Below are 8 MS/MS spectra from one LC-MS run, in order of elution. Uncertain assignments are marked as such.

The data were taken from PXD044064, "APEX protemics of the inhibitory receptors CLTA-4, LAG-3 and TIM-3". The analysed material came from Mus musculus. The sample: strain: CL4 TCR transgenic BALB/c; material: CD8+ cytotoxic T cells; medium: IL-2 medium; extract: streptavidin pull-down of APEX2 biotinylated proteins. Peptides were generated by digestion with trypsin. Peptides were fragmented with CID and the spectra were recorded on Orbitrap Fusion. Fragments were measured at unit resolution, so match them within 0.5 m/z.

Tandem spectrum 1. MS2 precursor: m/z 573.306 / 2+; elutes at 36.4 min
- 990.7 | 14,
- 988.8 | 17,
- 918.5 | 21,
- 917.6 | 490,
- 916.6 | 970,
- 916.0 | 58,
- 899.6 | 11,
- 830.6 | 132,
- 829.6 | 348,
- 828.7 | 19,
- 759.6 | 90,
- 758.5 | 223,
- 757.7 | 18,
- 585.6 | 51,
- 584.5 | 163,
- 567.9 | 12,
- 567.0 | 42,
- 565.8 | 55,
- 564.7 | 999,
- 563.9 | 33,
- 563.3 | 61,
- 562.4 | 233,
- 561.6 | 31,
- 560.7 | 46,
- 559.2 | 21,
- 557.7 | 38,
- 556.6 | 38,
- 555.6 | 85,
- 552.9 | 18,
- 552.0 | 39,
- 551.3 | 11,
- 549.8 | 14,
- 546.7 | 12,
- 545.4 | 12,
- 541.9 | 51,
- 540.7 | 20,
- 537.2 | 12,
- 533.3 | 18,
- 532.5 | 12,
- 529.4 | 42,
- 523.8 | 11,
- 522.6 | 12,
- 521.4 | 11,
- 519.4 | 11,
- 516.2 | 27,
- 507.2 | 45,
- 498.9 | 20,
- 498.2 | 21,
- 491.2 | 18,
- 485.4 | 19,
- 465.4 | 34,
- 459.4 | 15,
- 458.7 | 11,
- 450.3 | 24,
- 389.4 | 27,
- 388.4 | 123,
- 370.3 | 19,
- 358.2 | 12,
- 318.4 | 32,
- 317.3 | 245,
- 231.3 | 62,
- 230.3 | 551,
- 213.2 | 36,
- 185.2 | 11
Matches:
1) [TMT6plex]-SSSAPVASPN 98%
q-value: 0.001
Measured neutral mass: 1144.597 Da
Annotated peaks: 230.3 = y2, 388.4 = y4, 584.5 = y6, 829.6 = y9, 562.4 = b4, 758.5 = b6, 916.6 = b8, 213.2 = y2-17, 317.3 = b1 or y3, 564.7 = prec-18^2+, 389.4 = y4 M+1, 563.3 = b4 M+1, 585.6 = y6 M+1, 759.6 = b6 M+1, 830.6 = y9 M+1, 917.6 = b8 M+1

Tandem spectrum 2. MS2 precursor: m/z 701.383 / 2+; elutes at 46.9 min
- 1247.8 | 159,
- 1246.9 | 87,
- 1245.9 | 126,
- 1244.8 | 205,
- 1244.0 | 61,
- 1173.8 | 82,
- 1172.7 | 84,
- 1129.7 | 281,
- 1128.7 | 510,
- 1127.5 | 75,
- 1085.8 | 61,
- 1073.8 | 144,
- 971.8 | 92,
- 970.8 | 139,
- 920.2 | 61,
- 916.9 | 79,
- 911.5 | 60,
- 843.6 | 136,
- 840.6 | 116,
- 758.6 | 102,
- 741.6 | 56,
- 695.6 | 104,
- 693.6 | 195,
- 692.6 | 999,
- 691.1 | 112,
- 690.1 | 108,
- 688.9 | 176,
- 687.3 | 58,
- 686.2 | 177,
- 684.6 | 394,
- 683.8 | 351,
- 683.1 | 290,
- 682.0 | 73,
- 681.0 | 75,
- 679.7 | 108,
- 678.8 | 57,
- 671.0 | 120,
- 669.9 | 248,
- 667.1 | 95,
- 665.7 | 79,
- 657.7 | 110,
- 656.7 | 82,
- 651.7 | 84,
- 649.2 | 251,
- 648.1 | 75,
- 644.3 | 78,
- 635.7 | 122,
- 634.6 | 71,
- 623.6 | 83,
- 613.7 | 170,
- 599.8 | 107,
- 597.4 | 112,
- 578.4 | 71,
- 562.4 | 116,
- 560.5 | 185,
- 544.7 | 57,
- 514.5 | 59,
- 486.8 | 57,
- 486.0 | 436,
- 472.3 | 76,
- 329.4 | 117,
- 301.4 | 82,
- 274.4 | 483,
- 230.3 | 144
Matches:
1) [TMT6plex]-SSSAPVASPN[Deamidated]VR 98%
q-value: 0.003
Measured neutral mass: 1400.751 Da
Annotated peaks: 274.4 = y2, 486.0 = y4, 644.3 = y6, 840.6 = y8, 911.5 = y9, 1085.8 = y11, 562.4 = b4, 758.6 = b6, 1128.7 = b10, 692.6 = prec-18^2+, 1129.7 = b10 M+1

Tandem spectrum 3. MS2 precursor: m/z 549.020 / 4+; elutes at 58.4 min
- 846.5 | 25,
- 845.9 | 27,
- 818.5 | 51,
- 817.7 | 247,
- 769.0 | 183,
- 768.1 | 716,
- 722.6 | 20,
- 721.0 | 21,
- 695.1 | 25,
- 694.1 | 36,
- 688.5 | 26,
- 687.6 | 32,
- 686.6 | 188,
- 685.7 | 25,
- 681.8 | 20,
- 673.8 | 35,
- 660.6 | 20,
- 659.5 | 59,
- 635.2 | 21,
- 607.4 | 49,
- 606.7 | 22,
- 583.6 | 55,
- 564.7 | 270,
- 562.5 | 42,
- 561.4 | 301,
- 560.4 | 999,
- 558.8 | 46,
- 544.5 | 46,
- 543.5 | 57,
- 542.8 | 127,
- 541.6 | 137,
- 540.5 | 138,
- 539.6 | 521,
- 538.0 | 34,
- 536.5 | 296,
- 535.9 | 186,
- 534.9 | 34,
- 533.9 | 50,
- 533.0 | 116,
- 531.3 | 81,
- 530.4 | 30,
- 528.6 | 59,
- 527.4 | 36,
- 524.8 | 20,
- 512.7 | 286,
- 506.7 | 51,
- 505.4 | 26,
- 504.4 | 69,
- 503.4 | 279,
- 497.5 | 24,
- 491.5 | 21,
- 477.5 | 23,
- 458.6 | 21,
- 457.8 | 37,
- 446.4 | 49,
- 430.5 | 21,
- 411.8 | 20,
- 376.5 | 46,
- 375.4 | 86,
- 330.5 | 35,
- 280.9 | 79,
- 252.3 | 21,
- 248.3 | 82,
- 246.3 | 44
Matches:
1) [TMT6plex]-N[Deamidated]AHSATTWSGQYVGGAEAR 75%
Measured neutral mass: 2192.051 Da
Annotated peaks: 246.3 = y2, 375.4 = y3, 446.4 = y4, 503.4 = y5, 560.4 = y6, 659.5 = y7, 686.6 = b11^2+, 768.1 = b12^2+, 817.7 = b13^2+, 536.5 = b3-17, 561.4 = y6 M+1, 660.6 = y7 M+1

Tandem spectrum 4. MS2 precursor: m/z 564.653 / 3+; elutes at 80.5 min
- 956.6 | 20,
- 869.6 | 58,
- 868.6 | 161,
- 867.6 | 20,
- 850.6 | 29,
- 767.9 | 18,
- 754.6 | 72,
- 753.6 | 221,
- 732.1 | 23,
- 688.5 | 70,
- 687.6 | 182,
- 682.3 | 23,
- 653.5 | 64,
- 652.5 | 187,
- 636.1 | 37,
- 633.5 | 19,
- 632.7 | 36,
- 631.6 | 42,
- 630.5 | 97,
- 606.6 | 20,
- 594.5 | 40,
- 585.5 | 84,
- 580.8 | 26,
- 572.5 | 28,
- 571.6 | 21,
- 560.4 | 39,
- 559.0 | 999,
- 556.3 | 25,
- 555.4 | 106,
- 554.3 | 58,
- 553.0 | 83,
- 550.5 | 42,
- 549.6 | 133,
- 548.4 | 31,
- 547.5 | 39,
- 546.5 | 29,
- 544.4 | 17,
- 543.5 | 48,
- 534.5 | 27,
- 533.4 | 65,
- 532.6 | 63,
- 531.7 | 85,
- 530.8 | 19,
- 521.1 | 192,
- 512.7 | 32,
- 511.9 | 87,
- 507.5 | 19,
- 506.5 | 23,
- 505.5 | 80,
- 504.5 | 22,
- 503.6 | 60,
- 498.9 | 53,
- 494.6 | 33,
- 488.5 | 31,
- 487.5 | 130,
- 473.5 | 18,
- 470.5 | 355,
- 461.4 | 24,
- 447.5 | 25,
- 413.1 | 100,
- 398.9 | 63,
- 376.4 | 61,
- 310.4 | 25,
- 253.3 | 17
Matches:
1) [TMT6plex]-STLVGHDTFT[Formyl]K[TMT6plex] 90%
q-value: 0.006
Protein match: Streptavidin (P22629)
Measured neutral mass: 1690.937 Da
Annotated peaks: 376.4 = y1, 505.5 = y2, 652.5 = y3, 753.6 = y4, 868.6 = y5, 630.5 = b4, 687.6 = b5, 413.1 = b6^2+, 470.5 = b7^2+, 521.1 = b8^2+, 594.5 = b9^2+, 487.5 = y2-18, 511.9 = b8-18^2+, 585.5 = b9-18^2+, 531.7 = y7^2+ or b3, 559.0 = prec-18^3+, 506.5 = y2 M+1, 631.6 = b4 M+1, 653.5 = y3 M+1, 754.6 = y4 M+1, 869.6 = y5 M+1

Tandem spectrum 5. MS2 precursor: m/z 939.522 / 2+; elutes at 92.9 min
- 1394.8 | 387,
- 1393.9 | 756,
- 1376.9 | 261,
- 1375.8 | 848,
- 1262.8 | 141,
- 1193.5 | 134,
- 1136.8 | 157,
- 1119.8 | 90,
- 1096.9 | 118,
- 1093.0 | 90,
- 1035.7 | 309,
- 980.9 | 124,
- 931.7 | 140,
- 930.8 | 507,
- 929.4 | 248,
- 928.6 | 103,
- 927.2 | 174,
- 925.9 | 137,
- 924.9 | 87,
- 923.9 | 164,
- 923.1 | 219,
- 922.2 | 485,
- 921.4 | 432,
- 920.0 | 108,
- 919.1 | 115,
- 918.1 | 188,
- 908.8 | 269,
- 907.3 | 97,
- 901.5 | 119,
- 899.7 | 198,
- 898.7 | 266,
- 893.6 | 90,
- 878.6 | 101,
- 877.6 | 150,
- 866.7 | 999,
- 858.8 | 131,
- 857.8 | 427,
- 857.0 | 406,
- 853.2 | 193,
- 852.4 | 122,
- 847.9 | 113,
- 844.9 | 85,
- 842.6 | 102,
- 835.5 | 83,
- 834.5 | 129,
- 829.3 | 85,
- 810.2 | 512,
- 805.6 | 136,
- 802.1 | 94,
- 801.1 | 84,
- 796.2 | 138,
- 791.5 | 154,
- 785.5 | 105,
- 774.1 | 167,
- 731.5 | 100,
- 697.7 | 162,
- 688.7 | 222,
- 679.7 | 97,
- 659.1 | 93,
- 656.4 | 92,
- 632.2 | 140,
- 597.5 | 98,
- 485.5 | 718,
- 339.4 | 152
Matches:
1) [TMT6plex]-VQQAELHTGSLPQIQ 98%
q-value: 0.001
Protein match: Acetyl-CoA carboxylase 1 (Acaca, Q5SWU9)
Measured neutral mass: 1877.029 Da
Annotated peaks: 485.5 = y4, 656.4 = b4, 785.5 = b5, 898.7 = b6, 1035.7 = b7, 1136.8 = b8, 1393.9 = b11, 810.2 = b13^2+, 866.7 = b14^2+, 1119.8 = b8-17, 1262.8 = b10-18, 1375.8 = b11-18, 930.8 = prec-18^2+, 1376.9 = b11-18 M+1, 1394.8 = b11 M+1

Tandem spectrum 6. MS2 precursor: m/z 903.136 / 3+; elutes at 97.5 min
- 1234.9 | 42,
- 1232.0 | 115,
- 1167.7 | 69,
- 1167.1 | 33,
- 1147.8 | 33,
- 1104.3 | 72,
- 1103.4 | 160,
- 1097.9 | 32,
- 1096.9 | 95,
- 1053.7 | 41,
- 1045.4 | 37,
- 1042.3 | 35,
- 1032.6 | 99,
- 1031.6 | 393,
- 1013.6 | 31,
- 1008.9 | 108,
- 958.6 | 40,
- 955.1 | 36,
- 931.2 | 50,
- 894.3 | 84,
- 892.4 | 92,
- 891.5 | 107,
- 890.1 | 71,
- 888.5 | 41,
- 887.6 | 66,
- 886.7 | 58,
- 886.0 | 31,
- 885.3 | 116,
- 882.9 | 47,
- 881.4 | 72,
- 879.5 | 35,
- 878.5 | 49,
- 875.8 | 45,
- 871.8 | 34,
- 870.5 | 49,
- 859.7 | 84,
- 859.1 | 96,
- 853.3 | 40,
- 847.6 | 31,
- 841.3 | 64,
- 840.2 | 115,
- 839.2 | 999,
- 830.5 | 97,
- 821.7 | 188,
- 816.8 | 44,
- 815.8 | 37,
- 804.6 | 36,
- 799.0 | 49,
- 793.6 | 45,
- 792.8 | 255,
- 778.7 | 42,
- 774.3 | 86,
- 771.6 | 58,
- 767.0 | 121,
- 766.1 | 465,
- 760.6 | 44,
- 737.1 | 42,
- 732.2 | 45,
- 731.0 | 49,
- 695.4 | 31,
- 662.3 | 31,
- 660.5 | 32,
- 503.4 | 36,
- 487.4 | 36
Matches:
1) [TMT6plex]-ITSENPDEGFK[TMT6plex]PSSGTVQELN 99%
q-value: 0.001
Measured neutral mass: 2706.386 Da
Annotated peaks: 1031.6 = y10, 774.3 = b5, 839.2 = b11^2+, 887.6 = b12^2+, 1053.7 = b16^2+, 1103.4 = b17^2+, 1167.1 = b18^2+, 1232.0 = b19^2+, 1032.6 = y10 M+1

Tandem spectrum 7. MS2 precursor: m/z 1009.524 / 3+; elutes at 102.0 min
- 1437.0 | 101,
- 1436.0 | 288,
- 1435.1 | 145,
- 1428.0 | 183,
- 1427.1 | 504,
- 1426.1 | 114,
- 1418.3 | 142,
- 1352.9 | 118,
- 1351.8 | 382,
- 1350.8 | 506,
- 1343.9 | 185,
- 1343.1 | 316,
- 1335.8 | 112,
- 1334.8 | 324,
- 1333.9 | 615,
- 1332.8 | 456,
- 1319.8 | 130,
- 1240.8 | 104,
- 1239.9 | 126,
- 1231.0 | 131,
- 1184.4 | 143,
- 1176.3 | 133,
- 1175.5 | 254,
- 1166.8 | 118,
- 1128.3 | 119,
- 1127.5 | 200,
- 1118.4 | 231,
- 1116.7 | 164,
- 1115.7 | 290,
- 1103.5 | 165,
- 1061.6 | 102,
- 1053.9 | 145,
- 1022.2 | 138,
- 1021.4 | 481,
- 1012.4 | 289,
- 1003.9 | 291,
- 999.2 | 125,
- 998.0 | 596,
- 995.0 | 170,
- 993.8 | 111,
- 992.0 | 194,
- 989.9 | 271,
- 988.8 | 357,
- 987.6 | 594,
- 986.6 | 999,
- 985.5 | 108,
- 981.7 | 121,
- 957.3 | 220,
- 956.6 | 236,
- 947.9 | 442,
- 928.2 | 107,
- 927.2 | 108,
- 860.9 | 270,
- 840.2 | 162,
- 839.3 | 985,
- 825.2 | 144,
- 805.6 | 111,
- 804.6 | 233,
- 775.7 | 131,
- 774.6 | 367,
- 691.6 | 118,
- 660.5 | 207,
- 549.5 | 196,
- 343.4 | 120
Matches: no confident match
Measured neutral mass: 3025.550 Da

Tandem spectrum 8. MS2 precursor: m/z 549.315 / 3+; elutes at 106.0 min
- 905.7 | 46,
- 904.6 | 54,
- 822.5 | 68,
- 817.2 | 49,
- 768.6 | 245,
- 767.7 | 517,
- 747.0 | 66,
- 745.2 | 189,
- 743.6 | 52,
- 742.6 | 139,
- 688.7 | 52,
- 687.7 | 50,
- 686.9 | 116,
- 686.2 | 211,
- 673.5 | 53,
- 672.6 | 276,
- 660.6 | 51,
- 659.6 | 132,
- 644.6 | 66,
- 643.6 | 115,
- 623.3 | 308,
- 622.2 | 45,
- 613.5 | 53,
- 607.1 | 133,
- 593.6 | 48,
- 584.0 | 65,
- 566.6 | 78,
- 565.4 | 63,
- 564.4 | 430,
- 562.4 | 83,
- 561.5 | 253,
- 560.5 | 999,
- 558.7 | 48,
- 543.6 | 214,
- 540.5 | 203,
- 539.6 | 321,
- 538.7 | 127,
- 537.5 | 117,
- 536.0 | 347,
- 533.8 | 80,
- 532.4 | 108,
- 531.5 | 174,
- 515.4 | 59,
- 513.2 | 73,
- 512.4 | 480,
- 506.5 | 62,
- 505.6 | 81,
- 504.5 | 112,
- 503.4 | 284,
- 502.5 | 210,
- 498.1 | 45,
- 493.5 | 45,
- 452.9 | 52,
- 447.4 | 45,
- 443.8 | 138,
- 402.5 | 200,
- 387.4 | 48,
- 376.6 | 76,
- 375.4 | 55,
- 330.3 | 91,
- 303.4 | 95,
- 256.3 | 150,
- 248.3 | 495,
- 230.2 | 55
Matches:
1) [TMT6plex]-MNTQSIVQLVQR 60%
Measured neutral mass: 1644.923 Da
Annotated peaks: 303.4 = y2, 402.5 = y3, 515.4 = y4, 742.6 = y6, 536.0 = y9^2+, 904.6 = b6, 452.9 = b6^2+, 502.5 = b7^2+, 623.3 = b9^2+, 672.6 = b10^2+, 443.8 = b6-18^2+, 643.6 = y11^2+ or y5, 543.6 = prec-18^3+, 743.6 = y6 M+1